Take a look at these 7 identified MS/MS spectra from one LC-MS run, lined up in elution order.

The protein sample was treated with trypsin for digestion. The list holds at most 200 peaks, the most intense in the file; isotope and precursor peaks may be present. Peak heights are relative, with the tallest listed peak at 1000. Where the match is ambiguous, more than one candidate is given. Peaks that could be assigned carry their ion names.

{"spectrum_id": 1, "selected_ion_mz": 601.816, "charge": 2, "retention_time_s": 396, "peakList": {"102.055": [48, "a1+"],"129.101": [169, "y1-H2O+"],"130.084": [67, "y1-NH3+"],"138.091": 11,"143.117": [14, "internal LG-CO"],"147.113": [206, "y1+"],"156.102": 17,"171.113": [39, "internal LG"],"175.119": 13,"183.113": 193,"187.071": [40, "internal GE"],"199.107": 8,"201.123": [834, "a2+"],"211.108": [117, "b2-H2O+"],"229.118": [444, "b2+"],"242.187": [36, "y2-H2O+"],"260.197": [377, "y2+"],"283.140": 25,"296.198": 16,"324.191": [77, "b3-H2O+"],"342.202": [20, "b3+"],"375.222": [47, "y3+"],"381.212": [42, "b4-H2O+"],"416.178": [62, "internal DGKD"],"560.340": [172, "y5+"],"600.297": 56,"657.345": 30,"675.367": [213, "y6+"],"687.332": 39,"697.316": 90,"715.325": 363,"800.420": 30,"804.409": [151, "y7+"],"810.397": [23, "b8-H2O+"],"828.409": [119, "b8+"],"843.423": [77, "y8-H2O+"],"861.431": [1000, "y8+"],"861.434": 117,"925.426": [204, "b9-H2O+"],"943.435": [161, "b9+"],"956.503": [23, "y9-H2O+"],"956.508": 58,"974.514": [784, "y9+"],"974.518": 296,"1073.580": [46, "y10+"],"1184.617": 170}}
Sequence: EVLGEDGKDIK
Est. probability: 99%
PTMs: none
Theoretical neutral mass: 1201.6190 Da
Intensity explained: 79%
Cleavages seen: 9 of 10

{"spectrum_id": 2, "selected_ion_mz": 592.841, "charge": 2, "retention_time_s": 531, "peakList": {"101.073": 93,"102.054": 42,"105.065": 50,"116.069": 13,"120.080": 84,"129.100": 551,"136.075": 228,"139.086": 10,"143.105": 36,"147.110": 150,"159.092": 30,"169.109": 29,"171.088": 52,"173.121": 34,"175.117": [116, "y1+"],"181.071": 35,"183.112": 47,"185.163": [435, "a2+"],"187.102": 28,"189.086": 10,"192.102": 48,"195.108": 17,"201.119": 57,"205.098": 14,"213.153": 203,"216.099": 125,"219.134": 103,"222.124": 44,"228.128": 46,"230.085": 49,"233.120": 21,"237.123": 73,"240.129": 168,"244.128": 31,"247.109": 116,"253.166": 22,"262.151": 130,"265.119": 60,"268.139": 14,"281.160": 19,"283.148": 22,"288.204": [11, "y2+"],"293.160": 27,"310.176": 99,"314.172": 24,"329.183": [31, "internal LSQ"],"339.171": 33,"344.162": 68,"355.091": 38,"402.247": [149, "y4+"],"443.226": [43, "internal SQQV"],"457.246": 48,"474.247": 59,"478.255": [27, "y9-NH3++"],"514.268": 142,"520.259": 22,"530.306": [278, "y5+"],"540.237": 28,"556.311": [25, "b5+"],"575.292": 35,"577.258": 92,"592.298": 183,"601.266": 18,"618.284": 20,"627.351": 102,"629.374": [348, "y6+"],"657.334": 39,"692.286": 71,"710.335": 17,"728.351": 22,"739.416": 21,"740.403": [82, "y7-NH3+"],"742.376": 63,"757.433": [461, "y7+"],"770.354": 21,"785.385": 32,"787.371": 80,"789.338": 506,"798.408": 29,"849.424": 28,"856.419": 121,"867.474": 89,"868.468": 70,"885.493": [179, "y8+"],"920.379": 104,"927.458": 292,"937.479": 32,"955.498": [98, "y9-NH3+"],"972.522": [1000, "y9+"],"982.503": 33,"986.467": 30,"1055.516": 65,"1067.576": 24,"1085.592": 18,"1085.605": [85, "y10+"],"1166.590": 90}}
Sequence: VLSQQVQGGIR
Est. probability: 99%
PTMs: none
Theoretical neutral mass: 1183.6673 Da
Intensity explained: 37%
Cleavages seen: 9 of 10

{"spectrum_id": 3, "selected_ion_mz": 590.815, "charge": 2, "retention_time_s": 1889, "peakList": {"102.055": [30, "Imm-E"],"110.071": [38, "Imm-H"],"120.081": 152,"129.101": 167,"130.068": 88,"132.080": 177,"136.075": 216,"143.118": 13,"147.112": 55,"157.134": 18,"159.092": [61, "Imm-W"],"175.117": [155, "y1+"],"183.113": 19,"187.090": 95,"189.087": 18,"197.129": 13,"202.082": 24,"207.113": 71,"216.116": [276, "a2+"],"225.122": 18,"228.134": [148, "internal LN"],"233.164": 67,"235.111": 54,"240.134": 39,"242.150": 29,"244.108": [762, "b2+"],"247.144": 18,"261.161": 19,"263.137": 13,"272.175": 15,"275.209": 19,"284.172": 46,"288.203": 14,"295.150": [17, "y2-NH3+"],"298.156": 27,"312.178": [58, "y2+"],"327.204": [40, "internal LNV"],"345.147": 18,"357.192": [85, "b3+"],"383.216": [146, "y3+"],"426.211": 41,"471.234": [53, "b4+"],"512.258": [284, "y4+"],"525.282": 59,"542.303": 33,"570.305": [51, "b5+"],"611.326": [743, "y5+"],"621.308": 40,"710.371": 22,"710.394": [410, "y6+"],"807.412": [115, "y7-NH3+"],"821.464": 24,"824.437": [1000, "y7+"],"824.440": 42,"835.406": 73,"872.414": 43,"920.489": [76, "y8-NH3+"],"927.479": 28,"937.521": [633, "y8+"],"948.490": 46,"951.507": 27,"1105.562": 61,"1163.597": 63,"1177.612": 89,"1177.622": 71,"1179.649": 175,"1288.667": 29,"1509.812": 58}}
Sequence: GWLNVVEAHR
Est. probability: 99%
PTMs: none
Theoretical neutral mass: 1179.6149 Da
Intensity explained: 67%
Cleavages seen: 8 of 9

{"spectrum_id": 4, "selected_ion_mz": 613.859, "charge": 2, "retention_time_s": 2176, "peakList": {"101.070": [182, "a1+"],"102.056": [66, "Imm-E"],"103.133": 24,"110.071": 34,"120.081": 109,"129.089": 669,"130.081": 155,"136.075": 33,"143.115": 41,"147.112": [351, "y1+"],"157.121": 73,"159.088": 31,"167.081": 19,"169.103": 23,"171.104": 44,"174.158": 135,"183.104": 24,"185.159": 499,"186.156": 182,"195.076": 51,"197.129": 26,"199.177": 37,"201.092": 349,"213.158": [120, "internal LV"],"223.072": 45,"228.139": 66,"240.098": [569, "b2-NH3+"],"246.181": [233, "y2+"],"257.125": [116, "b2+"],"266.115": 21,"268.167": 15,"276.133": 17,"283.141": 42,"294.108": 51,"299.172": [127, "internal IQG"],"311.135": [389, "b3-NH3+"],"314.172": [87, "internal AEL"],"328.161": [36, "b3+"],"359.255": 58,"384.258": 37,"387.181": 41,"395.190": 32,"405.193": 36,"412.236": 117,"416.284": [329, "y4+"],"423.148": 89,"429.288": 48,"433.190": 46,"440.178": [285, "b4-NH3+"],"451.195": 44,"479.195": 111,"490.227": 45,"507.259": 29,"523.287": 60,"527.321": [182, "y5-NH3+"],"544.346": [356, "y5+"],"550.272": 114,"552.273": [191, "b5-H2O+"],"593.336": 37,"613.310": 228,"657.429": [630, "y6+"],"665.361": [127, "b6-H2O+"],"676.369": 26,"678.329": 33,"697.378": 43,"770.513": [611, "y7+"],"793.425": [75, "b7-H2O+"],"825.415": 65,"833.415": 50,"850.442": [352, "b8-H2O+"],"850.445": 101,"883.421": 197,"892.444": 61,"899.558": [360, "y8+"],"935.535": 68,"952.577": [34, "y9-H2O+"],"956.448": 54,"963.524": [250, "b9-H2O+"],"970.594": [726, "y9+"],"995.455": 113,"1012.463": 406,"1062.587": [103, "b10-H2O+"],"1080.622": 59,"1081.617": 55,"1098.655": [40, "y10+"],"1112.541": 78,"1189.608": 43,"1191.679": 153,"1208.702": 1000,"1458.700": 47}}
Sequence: QQAELIQGLVK
Est. probability: 99%
PTMs: none
Theoretical neutral mass: 1225.7030 Da
Intensity explained: 51%
Cleavages seen: 9 of 10

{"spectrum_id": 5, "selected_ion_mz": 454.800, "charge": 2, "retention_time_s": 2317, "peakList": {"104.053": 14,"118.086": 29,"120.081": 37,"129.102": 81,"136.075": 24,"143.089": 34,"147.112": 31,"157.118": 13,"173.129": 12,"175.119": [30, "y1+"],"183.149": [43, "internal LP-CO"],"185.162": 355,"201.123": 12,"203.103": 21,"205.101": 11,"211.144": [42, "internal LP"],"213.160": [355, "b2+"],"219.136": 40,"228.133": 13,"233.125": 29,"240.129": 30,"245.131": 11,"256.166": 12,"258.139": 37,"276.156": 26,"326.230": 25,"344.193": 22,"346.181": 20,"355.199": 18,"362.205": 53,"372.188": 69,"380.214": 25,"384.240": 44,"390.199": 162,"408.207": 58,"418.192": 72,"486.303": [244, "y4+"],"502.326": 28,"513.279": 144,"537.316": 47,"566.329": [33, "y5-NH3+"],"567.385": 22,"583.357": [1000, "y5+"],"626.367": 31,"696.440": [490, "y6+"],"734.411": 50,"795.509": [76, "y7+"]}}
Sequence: IVLPPLTR
Est. probability: 99%
PTMs: none
Theoretical neutral mass: 907.5855 Da
Intensity explained: 57%
Cleavages seen: 5 of 7

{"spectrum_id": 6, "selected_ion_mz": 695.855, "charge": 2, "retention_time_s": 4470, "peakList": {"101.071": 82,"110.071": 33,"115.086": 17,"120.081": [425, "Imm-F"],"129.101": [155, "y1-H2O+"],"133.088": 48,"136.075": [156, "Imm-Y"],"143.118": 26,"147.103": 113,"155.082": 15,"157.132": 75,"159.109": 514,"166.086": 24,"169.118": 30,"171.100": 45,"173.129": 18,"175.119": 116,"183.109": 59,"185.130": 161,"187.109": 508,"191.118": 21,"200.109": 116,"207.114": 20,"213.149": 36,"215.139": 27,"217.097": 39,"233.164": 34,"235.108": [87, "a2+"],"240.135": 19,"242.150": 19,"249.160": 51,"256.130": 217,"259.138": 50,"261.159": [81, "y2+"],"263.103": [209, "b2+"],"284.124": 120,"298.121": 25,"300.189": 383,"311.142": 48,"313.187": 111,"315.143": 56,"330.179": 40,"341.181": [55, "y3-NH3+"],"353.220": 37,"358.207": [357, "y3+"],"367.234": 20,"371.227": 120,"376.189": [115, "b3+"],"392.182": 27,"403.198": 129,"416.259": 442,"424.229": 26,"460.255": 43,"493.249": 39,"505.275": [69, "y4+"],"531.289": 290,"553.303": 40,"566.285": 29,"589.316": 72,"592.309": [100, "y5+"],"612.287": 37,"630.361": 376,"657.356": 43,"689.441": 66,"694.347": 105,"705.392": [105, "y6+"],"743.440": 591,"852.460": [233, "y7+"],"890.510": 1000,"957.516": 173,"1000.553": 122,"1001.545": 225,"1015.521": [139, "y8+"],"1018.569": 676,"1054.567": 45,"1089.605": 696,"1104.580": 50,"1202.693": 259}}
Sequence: FDLYFLSFPNK
Est. probability: 99%
PTMs: none
Theoretical neutral mass: 1389.6969 Da
Intensity explained: 20%
Cleavages seen: 8 of 10

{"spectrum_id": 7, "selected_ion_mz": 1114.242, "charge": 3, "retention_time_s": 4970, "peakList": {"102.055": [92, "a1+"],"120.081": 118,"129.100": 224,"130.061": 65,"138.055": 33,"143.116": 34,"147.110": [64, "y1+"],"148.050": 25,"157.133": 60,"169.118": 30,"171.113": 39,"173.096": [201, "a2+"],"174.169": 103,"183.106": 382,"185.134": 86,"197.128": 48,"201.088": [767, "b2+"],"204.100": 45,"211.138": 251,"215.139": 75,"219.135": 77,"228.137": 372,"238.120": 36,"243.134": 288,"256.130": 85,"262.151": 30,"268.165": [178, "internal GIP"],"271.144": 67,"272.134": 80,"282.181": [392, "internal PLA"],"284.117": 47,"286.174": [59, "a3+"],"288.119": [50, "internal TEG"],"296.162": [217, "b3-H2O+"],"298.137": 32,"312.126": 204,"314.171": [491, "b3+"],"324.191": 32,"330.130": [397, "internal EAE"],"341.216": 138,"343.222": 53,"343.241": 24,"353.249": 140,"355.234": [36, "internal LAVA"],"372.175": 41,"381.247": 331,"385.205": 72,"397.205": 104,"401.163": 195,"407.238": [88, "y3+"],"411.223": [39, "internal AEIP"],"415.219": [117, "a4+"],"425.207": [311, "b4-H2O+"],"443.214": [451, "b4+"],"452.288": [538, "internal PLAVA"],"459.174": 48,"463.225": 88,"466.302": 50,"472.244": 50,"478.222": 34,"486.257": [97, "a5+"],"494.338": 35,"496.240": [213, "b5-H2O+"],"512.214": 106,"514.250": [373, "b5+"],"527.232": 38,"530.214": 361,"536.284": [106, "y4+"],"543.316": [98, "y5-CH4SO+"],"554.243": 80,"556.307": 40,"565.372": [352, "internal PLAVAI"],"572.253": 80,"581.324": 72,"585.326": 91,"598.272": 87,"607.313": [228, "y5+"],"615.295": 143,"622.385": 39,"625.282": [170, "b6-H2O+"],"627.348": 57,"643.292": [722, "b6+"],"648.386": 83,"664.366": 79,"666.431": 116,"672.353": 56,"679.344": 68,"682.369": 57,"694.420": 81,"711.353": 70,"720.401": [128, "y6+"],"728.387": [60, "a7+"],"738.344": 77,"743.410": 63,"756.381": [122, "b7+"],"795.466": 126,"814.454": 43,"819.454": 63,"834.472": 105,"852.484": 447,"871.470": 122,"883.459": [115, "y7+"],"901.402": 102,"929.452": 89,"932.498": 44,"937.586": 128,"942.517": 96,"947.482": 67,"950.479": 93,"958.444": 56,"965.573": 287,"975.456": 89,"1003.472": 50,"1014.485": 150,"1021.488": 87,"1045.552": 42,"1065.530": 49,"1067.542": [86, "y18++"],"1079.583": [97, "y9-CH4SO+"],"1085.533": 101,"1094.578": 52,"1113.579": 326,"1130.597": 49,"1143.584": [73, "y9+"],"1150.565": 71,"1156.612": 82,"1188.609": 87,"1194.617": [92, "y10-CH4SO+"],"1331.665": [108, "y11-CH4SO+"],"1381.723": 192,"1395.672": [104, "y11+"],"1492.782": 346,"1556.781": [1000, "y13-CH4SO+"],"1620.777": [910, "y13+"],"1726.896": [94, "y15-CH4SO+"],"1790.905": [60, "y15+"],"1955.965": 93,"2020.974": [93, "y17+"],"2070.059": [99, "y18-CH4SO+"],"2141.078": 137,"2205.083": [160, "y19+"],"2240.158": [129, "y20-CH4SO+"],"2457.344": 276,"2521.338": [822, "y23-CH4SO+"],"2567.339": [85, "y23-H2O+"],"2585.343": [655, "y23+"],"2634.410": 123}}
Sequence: EAIEAEIPLAVAITEGIPQHDM(ox)LYIAEM(ox)LK
Est. probability: 99%
PTMs: oxidation on M22 and oxidation on M28
Theoretical neutral mass: 3339.6982 Da
Intensity explained: 53%
Cleavages seen: 19 of 29